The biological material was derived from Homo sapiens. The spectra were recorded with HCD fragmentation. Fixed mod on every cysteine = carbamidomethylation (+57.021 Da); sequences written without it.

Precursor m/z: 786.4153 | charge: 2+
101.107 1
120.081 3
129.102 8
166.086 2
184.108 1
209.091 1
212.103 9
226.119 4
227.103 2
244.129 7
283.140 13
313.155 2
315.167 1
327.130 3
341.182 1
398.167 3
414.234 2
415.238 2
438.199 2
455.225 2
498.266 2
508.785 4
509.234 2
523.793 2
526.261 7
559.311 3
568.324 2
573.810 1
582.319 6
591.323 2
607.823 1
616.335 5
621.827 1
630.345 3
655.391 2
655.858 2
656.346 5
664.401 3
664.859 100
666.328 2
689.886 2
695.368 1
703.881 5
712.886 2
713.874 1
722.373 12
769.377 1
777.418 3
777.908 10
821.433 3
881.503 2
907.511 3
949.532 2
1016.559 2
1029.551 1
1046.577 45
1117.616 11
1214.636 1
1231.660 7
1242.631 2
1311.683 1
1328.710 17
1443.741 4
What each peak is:
664.859  y12(2+)
1046.577  y9
1328.710  y12
283.140  int(PNA)
722.373  y13(2+)
1117.616  y10
777.908  prec-NH3(2+)
212.103  int(PN)
244.129  b2
526.261  b5
1231.660  y11
656.346  y12-NH3(2+)
703.881  b13(2+)
616.335  y11(2+)
1443.741  y13
226.119  b2-H2O
821.433  y7
907.511  b8
398.167  int(DPNA)
120.081  immonium F
630.345  b12(2+)
777.418  prec-H2O(2+)
559.311  y10(2+)
327.130  int(DPN)
455.225  b4
523.793  y9(2+)
313.155  y2
949.532  y8
509.234  b5-NH3
438.199  b4-NH3
166.086  y1
227.103  b2-NH3
498.266  a5
655.858  y12-H2O(2+)
621.827  b12-NH3(2+)
101.107  a1
1029.551  y9-NH3
341.182  b3
184.108  int(PN-CO)
1214.636  y11-NH3
1311.683  y12-NH3
607.823  y11-NH3(2+)
695.368  b13-NH3(2+)
Sequences that fit:
  KDPNAPKRPPSAFF (0.90)
Modifications: none
Chemical formula: C73H110N20O19
Intensity explained: 87%
Bonds covered: 10 of 13
Residues whose order the peaks leave open: P9-A12